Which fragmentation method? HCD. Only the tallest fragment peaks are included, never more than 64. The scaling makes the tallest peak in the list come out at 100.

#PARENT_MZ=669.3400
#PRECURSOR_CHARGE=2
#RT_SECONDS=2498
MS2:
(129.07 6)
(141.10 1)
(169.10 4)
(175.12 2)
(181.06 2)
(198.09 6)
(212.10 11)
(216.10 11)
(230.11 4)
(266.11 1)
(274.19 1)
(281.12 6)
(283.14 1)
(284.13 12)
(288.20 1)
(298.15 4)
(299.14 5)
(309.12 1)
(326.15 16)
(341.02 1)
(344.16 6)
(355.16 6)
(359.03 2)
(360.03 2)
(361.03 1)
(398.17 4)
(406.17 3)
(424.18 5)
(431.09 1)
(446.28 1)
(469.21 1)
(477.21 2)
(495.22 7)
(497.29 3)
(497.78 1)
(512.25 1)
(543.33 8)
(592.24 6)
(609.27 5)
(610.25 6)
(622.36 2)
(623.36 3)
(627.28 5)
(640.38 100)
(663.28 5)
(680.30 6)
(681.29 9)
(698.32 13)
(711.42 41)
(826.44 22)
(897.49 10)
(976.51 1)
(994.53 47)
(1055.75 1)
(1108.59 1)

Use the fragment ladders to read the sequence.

The neutral mass is 1336.665 Da for the 2+ precursor at m/z 669.3400.

Reading the y ions from the C-terminus, with water plus a proton (19.018) as the start:
y1 175.12: +156.10 = R
y2 288.20: +113.08 = L/I
y4 446.28: +158.08 = a mass that would fit A + S, or G + T
y5 543.33: +97.05 = P
y6 640.38: +97.05 = P
y7 711.42: +71.04 = A
y8 826.44: +115.02 = D
y9 897.49: +71.05 = A
y10 994.53: +97.04 = P
Last y ion to MH+: 343.14 = a gap (residues unknown)

b series (read from the N-terminus; start 1.007, a proton):
b? 129.07: +128.06 = a mass that would fit Q, or A + G
b? 230.11: +101.04 = T
b? 344.16: +114.05 = N
b? 512.25: +168.09 = a mass that would fit A + P
b? 627.28: +115.03 = D
b? 698.32: +71.04 = A

Reading, N- to C-terminus: {128.06}TNPADAPP{158.08}LR (unresolved stretches are given as masses). Leu and Ile weigh the same, so both are written L.

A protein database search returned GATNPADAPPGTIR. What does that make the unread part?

The gap of 128.06 is GA, calculated 128.059.
The gap of 158.08 is GT, calculated 158.069.
Calculated mass 1336.674 Da; observed 1336.665 Da.

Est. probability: 0.90
Peaks accounted for: 640.38 is y6, 994.53 is y10, 711.42 is y7, 826.44 is y8, 326.15 is b4-H2O, 698.32 is b8, 284.13 is internal PAD, 216.10 is internal TN, 212.10 is b3-H2O, 897.49 is y9, 681.29 is b8-NH3, 543.33 is y5, 495.22 is b6-NH3, 344.16 is b4, 355.16 is internal PADA, 198.09 is internal TN-H2O, 610.25 is b7-NH3, 129.07 is b2, 680.30 is b8-H2O, 424.18 is b5-NH3, 609.27 is b7-H2O, 627.28 is b7, 169.10 is internal PA, 230.11 is b3, 398.17 is internal NPAD, 623.36 is y6-NH3, 175.12 is y1, 283.14 is internal NPA, 497.78 is y10++, 288.20 is y2, 976.51 is y10-H2O, 446.28 is y4, 512.25 is b6, 1108.59 is y11, 141.10 is internal PA-CO